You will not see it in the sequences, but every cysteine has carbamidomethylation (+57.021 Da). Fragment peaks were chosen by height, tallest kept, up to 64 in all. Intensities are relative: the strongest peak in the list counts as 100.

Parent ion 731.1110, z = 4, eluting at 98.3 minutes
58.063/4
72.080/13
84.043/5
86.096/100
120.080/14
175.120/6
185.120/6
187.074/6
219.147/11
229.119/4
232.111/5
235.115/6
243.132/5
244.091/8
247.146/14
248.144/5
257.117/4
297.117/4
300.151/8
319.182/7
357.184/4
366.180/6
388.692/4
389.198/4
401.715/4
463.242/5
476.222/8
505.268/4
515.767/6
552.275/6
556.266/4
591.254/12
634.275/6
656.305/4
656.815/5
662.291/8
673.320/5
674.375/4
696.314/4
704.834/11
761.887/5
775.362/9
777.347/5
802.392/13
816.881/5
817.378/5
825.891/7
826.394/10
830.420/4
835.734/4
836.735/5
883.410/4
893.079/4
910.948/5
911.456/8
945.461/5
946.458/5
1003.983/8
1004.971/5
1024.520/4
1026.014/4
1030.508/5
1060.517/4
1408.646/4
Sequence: VFAVQEGAIDAGLEIPHNDAVLADWDR
Estimated probability: 99%
Could also be: none in contention
Calculated mass: 2920.4355 Da
Protein: Large ribosomal subunit protein uL18 (rpl18, P50561)
Order taken from the database: V1-F2, A3-V4, Q5-I9, G12-L13, E14-I15, H17-N18, W25-D26
Peaks accounted for: 86.096 Imm-L/I; 247.146 b2; 120.080 Imm-F; 72.080 Imm-V; 591.254 y4; 219.147 a2; 704.834 y12^2+; 826.394 y14^2+ iso1; 775.362 y6; 1003.983 y18^2+; 662.291 y5; 911.456 y16^2+ iso1; 244.091 int(DAG); 476.222 y3; 825.891 y14^2+; 175.120 y1; 910.948 y16^2+; 817.378 y14-NH3^2+; 243.132 int(LE); 946.458 y17^2+; 84.043 Imm-E-H2O; 945.461 y8; 816.881 y14-H2O^2+; 1030.508 b10; 696.314 y12-NH3^2+; 1060.517 y9; 229.119 int(ID); 1024.520 b20^2+; 835.734 y23^3+; 1408.646 y12; 656.305 y11^2+

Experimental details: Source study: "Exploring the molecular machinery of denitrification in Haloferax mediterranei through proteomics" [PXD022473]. The origin of the sample is Haloferax mediterranei ATCC 33500. Protein cleavage by trypsin. The experiment used CID for fragmentation.